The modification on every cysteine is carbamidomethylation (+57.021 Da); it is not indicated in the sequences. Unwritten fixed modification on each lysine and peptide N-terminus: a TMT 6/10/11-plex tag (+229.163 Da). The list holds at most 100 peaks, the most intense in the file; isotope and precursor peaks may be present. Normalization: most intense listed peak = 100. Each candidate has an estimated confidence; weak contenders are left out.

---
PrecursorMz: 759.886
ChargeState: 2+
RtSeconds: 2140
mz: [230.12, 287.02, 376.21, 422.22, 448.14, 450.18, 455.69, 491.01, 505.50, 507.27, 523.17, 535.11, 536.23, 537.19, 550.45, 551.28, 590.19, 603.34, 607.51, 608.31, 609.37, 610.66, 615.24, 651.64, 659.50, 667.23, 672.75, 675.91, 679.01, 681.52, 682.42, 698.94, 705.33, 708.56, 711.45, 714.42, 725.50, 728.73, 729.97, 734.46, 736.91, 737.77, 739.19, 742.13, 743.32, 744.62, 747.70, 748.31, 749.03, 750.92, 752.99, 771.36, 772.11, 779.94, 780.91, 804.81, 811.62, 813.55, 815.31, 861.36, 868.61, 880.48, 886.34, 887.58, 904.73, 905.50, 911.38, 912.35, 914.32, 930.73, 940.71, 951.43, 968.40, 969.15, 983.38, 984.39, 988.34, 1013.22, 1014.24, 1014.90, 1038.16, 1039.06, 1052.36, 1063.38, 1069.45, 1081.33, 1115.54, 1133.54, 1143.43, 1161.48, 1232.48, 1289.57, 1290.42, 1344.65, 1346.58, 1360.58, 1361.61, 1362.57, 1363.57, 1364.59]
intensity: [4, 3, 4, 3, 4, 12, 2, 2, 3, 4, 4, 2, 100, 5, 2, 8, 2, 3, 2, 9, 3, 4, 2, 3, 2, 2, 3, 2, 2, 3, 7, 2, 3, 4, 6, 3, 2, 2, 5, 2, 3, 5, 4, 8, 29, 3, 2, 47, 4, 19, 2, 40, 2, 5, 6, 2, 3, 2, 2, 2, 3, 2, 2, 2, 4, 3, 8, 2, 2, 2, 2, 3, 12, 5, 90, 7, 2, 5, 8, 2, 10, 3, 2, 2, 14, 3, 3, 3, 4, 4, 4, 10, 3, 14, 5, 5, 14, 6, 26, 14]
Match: GYTGYPDCK (firm)
PTMs: only the fixed ones | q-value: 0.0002 | Source protein: Laminin subunit alpha-2 (LAMA2, P24043) | Location: 459-467 | Protein's organism: Homo sapiens | Order taken from the database: P6-D7
Peak identities: 376.21 = y1 | 422.22 = a2 | 450.18 = b2 | 523.17 = a3 | 536.23 = y2 | 537.19 = y2 13C | 551.28 = b3 | 590.19 = b4-H2O | 608.31 = b4 | 609.37 = b4 13C | 743.32 = a5 | 748.31 = y4 | 750.92 = parent-H2O++ | 771.36 = b5 | 911.38 = y5 | 912.35 = y5 13C | 951.43 = y6-NH3 | 968.40 = y6 | 983.38 = b7 | 984.39 = b7 13C | 1069.45 = y7 | 1143.43 = b8 | 1232.48 = y8

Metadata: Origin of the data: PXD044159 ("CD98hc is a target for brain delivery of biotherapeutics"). Sample from Homo sapiens. Digestion: trypsin. Acquisition details: instrument Orbitrap Fusion, fragmentation CID. MS2 resolution: low (0.5 m/z tolerance).